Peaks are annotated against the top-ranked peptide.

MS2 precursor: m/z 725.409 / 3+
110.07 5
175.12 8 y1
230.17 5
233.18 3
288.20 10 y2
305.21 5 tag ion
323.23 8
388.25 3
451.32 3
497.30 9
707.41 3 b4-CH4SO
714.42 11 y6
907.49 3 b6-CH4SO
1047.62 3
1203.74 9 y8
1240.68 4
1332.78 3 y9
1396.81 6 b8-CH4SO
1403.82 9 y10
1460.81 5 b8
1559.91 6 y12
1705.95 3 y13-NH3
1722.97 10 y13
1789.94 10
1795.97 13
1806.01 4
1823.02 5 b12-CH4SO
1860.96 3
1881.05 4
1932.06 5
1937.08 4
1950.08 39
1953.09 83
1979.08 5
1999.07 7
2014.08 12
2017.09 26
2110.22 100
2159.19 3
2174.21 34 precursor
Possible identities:
1. (tmtpro)-M(ox)YGVAEGK(tmtpro)PLSELR (very strong, 99%)
Mods: a TMTpro tag on the N-terminus, oxidation on M1 and a TMTpro tag on K8
Molecular formula: C84[13C]14H162N20[15N]4O28S
Theoretical neutral mass: 2173.2062 Da
Explained intensity: 26%
Cleavages seen: 8 of 13
Species: Rattus norvegicus
Order taken from the database: G3-V4, G7-K8, P9-E12

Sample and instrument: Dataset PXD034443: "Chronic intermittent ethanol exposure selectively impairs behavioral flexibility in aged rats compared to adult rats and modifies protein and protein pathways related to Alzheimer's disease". Sample from Rattus norvegicus. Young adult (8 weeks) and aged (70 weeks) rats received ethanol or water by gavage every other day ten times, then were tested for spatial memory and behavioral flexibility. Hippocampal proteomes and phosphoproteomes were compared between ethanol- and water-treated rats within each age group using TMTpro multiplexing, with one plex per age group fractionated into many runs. Sample details: material: hippocampus; time: aged (70 weeks old at start); tmt mix: ethanol gavage and water gavage rats; fraction: 4. Proteins were subjected to digestion with trypsin. Instrument of acquisition: Q Exactive HF.